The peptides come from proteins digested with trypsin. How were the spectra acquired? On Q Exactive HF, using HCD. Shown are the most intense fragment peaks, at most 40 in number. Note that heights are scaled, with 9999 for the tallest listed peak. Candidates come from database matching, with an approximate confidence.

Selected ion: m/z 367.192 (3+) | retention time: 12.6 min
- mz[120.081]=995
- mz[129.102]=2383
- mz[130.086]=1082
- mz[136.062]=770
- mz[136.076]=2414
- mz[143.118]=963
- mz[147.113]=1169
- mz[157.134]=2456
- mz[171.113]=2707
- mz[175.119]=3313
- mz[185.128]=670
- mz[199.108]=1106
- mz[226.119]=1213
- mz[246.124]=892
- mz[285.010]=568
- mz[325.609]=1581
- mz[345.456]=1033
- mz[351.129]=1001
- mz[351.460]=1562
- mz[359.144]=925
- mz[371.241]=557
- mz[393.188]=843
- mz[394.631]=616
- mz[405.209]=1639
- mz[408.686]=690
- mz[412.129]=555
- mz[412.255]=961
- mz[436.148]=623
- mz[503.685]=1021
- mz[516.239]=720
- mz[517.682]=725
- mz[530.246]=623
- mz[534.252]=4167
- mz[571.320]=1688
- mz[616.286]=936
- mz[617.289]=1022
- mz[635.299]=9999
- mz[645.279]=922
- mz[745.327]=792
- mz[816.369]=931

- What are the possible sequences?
  - ALVAESHNMK (prob. 99%)

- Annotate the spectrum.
  y1-H2O	129.102
y1-NH3	130.086
y1	147.113
a2	157.134
b2	185.128
y7++	408.686
y5	616.286
y6	745.327
y7	816.369

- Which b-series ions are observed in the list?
  b2.